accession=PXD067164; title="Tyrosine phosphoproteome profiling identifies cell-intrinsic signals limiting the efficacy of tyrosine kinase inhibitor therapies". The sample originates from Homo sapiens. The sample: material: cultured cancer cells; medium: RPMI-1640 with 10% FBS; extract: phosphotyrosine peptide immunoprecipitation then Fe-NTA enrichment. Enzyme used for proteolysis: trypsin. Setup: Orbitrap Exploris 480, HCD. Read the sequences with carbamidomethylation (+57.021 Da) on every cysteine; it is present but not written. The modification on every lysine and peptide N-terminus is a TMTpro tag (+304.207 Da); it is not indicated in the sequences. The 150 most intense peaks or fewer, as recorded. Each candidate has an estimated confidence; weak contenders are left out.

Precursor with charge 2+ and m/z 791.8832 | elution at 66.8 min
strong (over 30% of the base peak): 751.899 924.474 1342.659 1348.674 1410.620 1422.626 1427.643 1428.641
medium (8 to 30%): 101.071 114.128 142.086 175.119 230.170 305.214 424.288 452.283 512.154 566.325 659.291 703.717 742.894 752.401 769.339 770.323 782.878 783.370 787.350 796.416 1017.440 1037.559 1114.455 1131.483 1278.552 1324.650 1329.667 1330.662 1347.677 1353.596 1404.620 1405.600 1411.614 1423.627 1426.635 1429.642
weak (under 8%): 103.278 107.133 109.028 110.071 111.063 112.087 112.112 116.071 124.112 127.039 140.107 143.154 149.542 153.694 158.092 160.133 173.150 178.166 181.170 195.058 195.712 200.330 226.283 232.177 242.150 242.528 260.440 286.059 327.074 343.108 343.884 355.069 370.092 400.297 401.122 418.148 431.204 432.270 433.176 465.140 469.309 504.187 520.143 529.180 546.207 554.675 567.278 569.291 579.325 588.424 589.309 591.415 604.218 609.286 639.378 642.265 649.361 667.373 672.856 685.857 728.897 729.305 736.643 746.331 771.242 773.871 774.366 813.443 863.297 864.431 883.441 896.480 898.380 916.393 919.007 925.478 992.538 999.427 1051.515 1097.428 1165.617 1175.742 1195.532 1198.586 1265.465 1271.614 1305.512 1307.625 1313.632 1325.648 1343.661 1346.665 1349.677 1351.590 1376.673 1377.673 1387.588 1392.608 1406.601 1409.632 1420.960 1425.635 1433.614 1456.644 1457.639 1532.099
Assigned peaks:
| m/z | ion |
|---|---|
| 175.119 | y1 |
| 418.148 | y2 |
| 546.207 | y3 |
| 659.291 | y4 |
| 787.350 | y5 |
| 916.393 | y6 |
| 1017.440 | y7 |
| 1131.483 | y8 |
| 452.283 | b1 |
| 566.325 | b2 |
| 667.373 | b3 |
| 796.416 | b4 |
| 924.474 | b5 |
| 1037.559 | b6 |
| 1165.617 | b7 |
| 158.092 | y1-NH3 |
| 401.122 | y2-NH3 |
| 529.180 | y3-NH3 |
| 642.265 | y4-NH3 |
| 770.323 | y5-NH3 |
| 898.380 | y6-H2O |
| 999.427 | y7-H2O |
| 1114.455 | y8-NH3 |
| 649.361 | b3-H2O |
| 424.288 | a1 |
| 639.378 | a3 |
| 896.480 | a5 |
| 742.894 | prec-H3PO4^2+ |
| 782.878 | prec-H2O^2+ |
| 783.370 | prec-NH3^2+ |
| 101.071 | imm Q |
| 112.087 | imm R-NH3 |
| 305.214 | cleaved tag |
| 925.478 | b5 iso1 |
ID: FNTEQIQY(ph)R, firm
Modified residues: phosphorylation on Y8
Intensity explained: 25%
Source protein: Protein FAM83B (FAM83B, Q5T0W9)
Order not shown by the fragments: none